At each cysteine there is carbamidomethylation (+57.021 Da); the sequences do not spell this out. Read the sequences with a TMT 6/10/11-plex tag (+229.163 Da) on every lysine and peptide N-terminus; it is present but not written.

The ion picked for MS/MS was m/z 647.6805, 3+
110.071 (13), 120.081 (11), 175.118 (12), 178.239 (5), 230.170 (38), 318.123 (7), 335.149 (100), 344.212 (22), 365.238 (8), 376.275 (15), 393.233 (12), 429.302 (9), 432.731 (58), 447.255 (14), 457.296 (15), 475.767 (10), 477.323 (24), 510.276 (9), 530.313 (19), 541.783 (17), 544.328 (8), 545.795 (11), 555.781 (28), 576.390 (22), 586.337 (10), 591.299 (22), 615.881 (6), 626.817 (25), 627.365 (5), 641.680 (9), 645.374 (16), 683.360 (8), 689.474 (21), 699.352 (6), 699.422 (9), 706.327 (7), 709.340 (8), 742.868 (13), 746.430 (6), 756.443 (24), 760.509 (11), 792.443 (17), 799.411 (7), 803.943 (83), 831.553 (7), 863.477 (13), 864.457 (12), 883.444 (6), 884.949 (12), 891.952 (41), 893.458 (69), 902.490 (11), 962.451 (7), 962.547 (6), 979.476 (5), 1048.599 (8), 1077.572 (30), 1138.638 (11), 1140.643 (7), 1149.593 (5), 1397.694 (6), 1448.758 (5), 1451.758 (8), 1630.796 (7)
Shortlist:
1. NLSTFAVDGKDCR, 99%
Modified residues: only the fixed ones
Measured neutral mass: 1940.020 Da
Peak identities:
| m/z | ion |
|---|---|
| 175.118 | y1 |
| 335.149 | y2 |
| 864.457 | y5 |
| 432.731 | y5++ |
| 979.476 | y6 |
| 1149.593 | y8 |
| 1397.694 | y10 |
| 699.352 | y10++ |
| 742.868 | y11++ |
| 799.411 | y12++ |
| 344.212 | b1 |
| 457.296 | b2 |
| 544.328 | b3 |
| 645.374 | b4 |
| 792.443 | b5 |
| 863.477 | b6 |
| 962.547 | b7 |
| 1077.572 | b8 |
| 746.430 | b10++ |
| 803.943 | b11++ |
| 318.123 | y2-NH3 |
| 962.451 | y6-NH3 |
| 627.365 | b4-H2O |
| 429.302 | a2 |
| 641.680 | p-H2O+++ |
| 530.313 | internal-DGK |
| 120.081 | imm F |
| 230.170 | cleaved tag |
Likely co-fragmented peptide: VQELGHGCAALVTK, charge 3, m/z 647.70; its peaks: y1 376.275, y2 477.323, y3 576.390, b3 586.337, y4 689.474, b4 699.422, b5 756.443, y5 760.509, y6 831.553, y8 1048.599

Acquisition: The biological source of the sample is Felis catus. Conditions of this sample: material: kidney medulla. enzyme=trypsin. The spectra were recorded on Orbitrap Fusion Lumos.